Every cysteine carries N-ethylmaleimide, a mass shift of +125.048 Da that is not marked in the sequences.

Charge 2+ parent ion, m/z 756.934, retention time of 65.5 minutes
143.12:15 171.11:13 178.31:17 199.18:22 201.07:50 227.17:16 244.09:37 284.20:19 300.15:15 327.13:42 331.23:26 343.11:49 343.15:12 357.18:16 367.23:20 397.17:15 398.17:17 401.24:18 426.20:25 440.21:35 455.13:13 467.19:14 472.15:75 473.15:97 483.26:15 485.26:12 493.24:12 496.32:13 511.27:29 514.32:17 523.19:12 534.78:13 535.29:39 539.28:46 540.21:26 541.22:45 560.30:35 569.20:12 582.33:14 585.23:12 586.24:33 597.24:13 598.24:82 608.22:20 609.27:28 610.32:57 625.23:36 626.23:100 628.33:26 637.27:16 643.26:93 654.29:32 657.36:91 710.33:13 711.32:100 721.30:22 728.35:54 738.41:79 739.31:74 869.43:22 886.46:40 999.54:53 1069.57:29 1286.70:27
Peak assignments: {"y9": 886.46, "y10": 999.54, "y13": 1286.70, "b2": 227.17, "b4": 401.24, "b5": 514.32, "y9-NH3": 869.43, "b5-H2O": 496.32, "a2": 199.18}
Sequence: LLSSLLQPEAATAAK
Match probability: 0.90
Precursor neutral mass: 1511.853 Da | Order taken from the database: Q7-K15

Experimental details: Organisms in this study: Yarrowia lipolytica and Rhodotorula toruloides. Experimental condition: strain: IFO0880; material: cells; method: label-free data-dependent acquisition, Orbitrap Fusion Lumos. Peptides were produced with trypsin as the protease. Method used for fragmentation: HCD.